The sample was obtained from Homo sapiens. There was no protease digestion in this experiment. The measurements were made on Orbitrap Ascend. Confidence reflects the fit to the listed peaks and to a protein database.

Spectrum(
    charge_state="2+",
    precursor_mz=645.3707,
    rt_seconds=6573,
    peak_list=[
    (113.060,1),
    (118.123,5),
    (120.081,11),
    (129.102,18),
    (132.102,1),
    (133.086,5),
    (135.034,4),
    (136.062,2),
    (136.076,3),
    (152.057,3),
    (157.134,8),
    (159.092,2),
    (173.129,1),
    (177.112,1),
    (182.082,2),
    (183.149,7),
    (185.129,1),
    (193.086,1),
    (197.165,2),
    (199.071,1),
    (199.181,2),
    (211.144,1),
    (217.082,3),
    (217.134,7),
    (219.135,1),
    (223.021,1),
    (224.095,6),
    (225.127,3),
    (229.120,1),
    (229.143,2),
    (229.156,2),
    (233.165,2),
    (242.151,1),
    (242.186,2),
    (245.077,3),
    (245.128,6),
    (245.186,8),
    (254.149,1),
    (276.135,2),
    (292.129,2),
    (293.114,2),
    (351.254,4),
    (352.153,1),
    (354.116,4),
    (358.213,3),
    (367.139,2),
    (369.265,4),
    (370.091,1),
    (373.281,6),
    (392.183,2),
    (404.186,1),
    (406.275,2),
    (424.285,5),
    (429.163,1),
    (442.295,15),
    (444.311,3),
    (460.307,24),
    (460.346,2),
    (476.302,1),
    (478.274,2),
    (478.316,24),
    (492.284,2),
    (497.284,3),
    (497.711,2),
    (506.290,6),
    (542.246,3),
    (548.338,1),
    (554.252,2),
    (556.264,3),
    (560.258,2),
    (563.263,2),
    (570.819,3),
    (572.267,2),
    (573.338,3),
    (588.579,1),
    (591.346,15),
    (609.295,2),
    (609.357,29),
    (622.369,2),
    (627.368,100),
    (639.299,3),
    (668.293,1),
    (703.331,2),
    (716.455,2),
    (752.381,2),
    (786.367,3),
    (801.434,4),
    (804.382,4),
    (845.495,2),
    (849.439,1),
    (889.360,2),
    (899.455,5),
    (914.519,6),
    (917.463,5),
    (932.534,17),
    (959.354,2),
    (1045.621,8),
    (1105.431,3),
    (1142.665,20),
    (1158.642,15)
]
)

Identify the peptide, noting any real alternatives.
FPISEETIKLL
Assignment confidence: secure, 99%
Next best: none found

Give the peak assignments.
120.081 immonium F | 132.102 y1 | 217.134 a2 | 245.128 b2 | 245.186 y2 | 358.213 b3 | 373.281 y3 | 556.264 PISEE internal | 570.819 b10-H2O 2+ | 703.331 b6 | 716.455 y6 | 786.367 b7-H2O | 804.382 b7 | 845.495 y7 | 899.455 b8-H2O | 914.519 y8-H2O | 917.463 b8 | 932.534 y8 | 1045.621 y9 | 1142.665 y10 | 1158.642 b10

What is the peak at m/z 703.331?
What appears at m/z 703.331 is b6, namely the first 6 residues (FPISEE), charge 1+.

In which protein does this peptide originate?
ATP-dependent RNA helicase DDX50 (DDX50, Q9BQ39), residues 142 to 152 (other genes whose proteins hold it: 1).